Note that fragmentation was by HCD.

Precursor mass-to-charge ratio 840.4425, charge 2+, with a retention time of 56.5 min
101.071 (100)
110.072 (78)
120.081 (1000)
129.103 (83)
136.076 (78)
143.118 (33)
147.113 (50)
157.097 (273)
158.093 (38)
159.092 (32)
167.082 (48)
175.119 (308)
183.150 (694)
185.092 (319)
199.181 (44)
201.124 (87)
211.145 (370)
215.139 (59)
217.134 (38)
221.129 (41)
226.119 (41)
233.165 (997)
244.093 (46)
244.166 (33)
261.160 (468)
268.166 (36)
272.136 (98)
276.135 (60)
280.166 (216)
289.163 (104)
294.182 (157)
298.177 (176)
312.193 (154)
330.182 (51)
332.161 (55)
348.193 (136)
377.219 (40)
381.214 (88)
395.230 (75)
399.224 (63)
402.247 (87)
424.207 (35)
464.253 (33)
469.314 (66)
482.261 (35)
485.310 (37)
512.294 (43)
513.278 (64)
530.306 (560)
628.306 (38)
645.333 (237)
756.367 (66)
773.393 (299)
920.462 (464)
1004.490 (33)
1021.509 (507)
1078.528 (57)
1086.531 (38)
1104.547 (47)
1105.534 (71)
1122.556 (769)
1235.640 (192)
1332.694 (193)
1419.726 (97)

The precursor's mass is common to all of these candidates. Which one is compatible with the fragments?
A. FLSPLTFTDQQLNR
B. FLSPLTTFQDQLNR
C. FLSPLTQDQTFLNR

B = FLSPLTTFQDQLNR.

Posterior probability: 99%
Peak assignments: 120.081 is immonium F | 233.165 is a2 | 1122.556 is y9 | 183.150 is int(PL-28) | 530.306 is y4 | 1021.509 is y8 | 261.160 is b2 | 920.462 is y7 | 211.145 is int(PL) | 185.092 is int(SP) | 175.119 is y1 | 773.393 is y6 | 157.097 is int(SP-28) | 645.333 is y5 | 280.166 is int(LSP-18) | 1332.694 is y11 | 1235.640 is y10 | 298.177 is int(LSP) | 294.182 is int(PLT-18) | 312.193 is int(PLT) | 348.193 is b3 | 289.163 is y2 | 101.071 is immonium Q | 272.136 is y2-17 | 1419.726 is y12 | 201.124 is int(LS) | 402.247 is y3 | 1105.534 is y9-17 | 756.367 is y6-17 | 513.278 is y4-17 | 399.224 is int(SPLT) | 276.135 is int(FQ) | 215.139 is int(LT) | 330.182 is b3-18 | 167.082 is int(SP-18) | 1104.547 is y9-18 | 244.093 is int(QD) | 512.294 is y4-18 | 158.093 is y1-17 | 628.306 is y5-17 | 1004.490 is y8-17